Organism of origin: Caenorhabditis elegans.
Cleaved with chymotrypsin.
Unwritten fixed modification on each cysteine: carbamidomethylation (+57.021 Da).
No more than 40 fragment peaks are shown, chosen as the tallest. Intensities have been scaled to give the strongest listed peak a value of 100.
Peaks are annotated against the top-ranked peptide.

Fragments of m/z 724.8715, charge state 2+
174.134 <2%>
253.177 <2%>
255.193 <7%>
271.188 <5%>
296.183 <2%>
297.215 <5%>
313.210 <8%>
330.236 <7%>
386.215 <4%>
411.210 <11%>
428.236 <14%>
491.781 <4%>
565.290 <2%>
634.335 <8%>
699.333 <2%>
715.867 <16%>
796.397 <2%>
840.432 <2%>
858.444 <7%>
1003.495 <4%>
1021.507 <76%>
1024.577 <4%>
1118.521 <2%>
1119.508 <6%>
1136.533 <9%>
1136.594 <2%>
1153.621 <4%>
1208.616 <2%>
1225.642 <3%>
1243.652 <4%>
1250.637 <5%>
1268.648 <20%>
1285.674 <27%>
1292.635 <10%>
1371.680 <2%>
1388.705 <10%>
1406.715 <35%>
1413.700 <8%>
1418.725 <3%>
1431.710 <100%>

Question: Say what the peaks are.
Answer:
- y6, 796.397
- y8, 1021.507
- y9, 1136.533
- y10, 1292.635
- b2, 313.210
- b3, 428.236
- b8, 1024.577
- b9, 1153.621
- b10(2+), 634.335
- y8-H2O, 1003.495
- y9-H2O, 1118.521
- y9-NH3, 1119.508
- b2-NH3, 296.183
- b3-NH3, 411.210
- b9-NH3, 1136.594
- b10-NH3, 1250.637
- precursor-H2O(2+), 715.867

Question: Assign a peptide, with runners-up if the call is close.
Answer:
#1 RRDPQKSRENY, probability 99%

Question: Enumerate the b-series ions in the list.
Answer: b2, b3, b8, b9 and b10.

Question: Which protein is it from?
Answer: 26S rRNA (cytosine-C(5))-methyltransferase nsun-1 (nsun-1, Q9TYV5), residues 176 to 186.